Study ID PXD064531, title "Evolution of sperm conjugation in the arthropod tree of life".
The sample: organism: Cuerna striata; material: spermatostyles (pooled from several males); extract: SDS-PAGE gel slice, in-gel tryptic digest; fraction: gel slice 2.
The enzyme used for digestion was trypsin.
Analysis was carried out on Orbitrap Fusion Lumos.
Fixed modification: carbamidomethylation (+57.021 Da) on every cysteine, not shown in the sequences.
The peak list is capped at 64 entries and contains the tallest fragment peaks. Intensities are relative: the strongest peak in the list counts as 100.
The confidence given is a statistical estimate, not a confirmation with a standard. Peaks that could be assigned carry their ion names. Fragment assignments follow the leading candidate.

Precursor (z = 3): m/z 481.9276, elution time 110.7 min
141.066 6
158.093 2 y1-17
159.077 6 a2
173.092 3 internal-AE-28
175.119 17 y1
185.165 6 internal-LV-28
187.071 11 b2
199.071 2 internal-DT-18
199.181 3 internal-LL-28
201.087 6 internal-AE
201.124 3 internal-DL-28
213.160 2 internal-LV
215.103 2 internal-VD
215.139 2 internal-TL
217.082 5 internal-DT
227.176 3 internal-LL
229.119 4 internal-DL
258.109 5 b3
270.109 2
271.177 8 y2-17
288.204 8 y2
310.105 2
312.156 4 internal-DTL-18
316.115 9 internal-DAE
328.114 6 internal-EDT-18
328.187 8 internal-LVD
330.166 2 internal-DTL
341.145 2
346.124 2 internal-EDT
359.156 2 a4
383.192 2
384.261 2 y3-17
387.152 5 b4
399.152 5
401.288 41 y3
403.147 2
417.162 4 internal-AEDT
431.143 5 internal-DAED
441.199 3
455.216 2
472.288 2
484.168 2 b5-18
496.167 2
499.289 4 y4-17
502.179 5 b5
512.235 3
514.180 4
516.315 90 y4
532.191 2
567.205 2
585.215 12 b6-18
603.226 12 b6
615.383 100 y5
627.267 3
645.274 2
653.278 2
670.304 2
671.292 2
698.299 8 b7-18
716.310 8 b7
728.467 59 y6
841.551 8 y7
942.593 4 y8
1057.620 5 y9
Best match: ADAEDTLLVDLLR
Confidence: 0.99
Modifications: none
Elemental formula: C62H106N16O23
Calculated mass: 1442.7617 Da
Share of listed intensity explained: 90%
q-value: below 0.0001
Protein match: Fructose-bisphosphate aldolase (g.28722, A0A1B6FL84)
Location: 88-100
Precursor neutral mass: 1442.761 Da
Stretches of unproven order: A1-D2